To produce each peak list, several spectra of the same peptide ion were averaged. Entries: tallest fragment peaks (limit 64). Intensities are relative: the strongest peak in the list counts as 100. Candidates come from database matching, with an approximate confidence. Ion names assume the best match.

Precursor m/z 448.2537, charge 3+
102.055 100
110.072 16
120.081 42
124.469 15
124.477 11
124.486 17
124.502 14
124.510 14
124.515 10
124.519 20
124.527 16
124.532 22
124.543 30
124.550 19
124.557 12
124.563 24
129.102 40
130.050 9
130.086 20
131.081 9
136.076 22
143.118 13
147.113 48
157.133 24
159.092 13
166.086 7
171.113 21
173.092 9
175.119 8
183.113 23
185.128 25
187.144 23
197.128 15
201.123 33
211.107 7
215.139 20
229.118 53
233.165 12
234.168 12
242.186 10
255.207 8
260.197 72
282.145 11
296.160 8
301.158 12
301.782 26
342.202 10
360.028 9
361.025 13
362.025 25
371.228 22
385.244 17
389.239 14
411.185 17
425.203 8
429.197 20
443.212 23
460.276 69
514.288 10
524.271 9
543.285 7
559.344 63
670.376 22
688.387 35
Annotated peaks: y1 +K 147.113, y2 +L 260.197, y3 +E 389.239, y4 +A 460.276, y5 +V 559.344, y6 +E 688.387, b2 +VE 229.118, y1-H2O 129.102, y1-NH3 130.086, y2-H2O 242.186, y3-H2O 371.228, y6-H2O 670.376, b2-H2O 211.107, b3-H2O 282.145, b5-H2O 524.271, a2 201.123, int. IEV 342.202, int. EVAE 429.197, int. EALE 443.212, immonium E 102.055
Top hit: VEALEIEVAELK
Confidence in the match: 98%
Modifications: none
Cleavages seen: 7 of 11
Source protein: UPF0502 protein YceH (yceH, P29217)
Location: 192-203
Taxon: Escherichia coli
Order taken from the database: V1-E2, A3-I6

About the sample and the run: The sample was sourced from Escherichia coli. Fragment ions were generated by HCD.